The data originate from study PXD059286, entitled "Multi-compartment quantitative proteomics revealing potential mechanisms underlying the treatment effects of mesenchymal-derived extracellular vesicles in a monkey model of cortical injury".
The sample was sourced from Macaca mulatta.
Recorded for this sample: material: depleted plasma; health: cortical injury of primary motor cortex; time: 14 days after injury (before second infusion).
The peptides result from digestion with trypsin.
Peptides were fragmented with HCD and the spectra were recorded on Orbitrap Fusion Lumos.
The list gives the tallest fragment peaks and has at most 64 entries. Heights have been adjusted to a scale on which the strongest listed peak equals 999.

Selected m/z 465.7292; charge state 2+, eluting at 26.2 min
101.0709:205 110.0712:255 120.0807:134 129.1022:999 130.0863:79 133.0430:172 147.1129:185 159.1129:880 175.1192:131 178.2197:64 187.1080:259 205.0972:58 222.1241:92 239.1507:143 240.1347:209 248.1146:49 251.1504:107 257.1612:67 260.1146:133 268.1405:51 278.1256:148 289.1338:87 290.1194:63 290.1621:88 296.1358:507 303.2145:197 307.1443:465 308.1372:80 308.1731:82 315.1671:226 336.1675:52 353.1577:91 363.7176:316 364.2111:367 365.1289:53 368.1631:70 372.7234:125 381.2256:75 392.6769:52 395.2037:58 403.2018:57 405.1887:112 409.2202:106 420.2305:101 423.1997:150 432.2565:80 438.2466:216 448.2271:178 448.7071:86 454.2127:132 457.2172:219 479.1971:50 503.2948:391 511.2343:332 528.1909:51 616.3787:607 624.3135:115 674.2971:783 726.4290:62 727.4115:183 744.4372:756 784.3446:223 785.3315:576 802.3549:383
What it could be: {"KQYGFC[Carbamidomethyl]K": "very strong"}
PTMs: carbamidomethylation on C6 | Molecular formula: C42H63N11O11S | Precursor mass error: +1.0 ppm | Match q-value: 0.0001
Marked peaks:
y_1+ 147.1129
y_2+ 307.1443
y_3+ 454.2127
y_4+ 511.2343
y_5+ 674.2971
y_6+ 802.3549
b_2+ 257.1612
b_5+ 624.3135
b_6+ 784.3446
b_6++ 392.6769
y_1-H2O+ 129.1022
y_1-NH3+ 130.0863
y_2-H2O+ 289.1338
y_2-NH3+ 290.1194
y_6-NH3+ 785.3315
b_2-H2O+ 239.1507
b_2-NH3+ 240.1347
b_3-NH3+ 403.2018
precursor-NH3++ 457.2172
internal-GFC[Carbamidomethyl] 365.1289
internal-YGF 368.1631
internal-YGFC[Carbamidomethyl] 528.1909
immonium Q 101.0709
immonium F 120.0807
immonium C(cam) 133.0430